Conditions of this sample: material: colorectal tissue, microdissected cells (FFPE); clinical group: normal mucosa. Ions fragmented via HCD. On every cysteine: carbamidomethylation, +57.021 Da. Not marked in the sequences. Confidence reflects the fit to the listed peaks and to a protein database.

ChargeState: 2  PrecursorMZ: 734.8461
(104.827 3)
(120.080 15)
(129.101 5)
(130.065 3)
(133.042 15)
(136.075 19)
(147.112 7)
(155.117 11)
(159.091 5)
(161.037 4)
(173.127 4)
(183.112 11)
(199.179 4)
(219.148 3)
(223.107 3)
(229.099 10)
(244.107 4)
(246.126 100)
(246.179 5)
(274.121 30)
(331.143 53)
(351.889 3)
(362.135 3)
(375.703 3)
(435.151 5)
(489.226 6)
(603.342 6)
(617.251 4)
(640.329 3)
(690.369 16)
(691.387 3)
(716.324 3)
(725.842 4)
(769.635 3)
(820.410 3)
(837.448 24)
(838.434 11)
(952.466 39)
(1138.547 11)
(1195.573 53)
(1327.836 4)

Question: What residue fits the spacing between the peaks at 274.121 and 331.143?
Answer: Taking the difference yields 57.022, in agreement with glycine (G), residue mass 57.021.

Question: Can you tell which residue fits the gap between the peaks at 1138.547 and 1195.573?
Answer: Here the gap is 57.026, a match for glycine (G) with its residue mass of 57.021.

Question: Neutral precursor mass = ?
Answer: 1467.678 Da, i.e. (m/z − 1.00728) × 2.

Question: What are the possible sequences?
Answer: CLGWDFSTQQVK
Est. probability: 99%
Lower-ranked matches: none found

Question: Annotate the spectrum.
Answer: 120.080: immonium F | 129.101: y(1)-H2O | 133.042: a(1) | 147.112: y(1) | 159.091: immonium W | 244.107: internal GW | 246.126: a(2) | 246.179: y(2) | 274.121: b(2) | 331.143: b(3) | 603.342: y(5) | 690.369: y(6) | 725.842: prec-H2O^2 | 820.410: y(7)-NH3 | 837.448: y(7) | 952.466: y(8) | 1138.547: y(9) | 1195.573: y(10)

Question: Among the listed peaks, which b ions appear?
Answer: b2 and b3.

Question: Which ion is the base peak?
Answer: The peak at m/z 246.126 is a(2): the first 2 residues (CL), charge 1+, minus CO.